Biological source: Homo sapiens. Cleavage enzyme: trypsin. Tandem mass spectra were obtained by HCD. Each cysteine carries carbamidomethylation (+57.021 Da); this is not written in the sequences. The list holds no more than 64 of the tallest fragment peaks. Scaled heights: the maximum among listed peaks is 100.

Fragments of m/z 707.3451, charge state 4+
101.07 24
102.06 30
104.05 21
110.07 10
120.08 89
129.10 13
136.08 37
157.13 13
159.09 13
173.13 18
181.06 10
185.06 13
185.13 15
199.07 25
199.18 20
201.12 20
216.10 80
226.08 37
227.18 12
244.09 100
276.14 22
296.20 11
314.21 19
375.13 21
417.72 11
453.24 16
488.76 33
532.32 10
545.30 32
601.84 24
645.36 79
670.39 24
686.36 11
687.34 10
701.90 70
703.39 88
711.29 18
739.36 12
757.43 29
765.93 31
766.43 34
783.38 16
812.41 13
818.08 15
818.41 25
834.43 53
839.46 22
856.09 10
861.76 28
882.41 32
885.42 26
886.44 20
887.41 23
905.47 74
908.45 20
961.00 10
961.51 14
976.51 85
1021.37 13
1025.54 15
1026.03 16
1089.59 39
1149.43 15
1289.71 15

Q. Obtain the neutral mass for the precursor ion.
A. 2825.351 Da, obtained as 4 × (m/z − 1.00728).

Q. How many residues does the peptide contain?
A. A total of 24 residues.

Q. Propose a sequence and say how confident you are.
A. NEMNCKEDQFQLSLLAAMGNTQRK
Assignment confidence: confident, 99%

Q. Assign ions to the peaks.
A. 532.32 (y4), 703.39 (y6), 834.43 (y7), 417.72 (y7^2), 905.47 (y8), 453.24 (y8^2), 976.51 (y9), 488.76 (y9^2), 1089.59 (y10), 545.30 (y10^2), 601.84 (y11^2), 1289.71 (y12), 645.36 (y12^2), 701.90 (y13^2), 765.93 (y14^2), 839.46 (y15^2), 1025.54 (y18^2), 818.08 (y21^3), 861.76 (y22^3), 244.09 (b2), 375.13 (b3), 1021.37 (b8), 1149.43 (b9), 129.10 (y1-H2O), 686.36 (y6-NH3), 226.08 (b2-H2O), 216.10 (a2), 157.13 (int LA-CO), 173.13 (int LS-CO), 185.13 (int LA), 199.18 (int LL-CO), 201.12 (int LS), 227.18 (int LL), 276.14 (int QF), 296.20 (int LSL-H2O), 314.21 (int LSL), 101.07 (imm(Q)), 102.06 (imm(E)), 104.05 (imm(M)), 120.08 (imm(F)), 766.43 (y14^2 iso1), 818.41 (y21^3 iso1)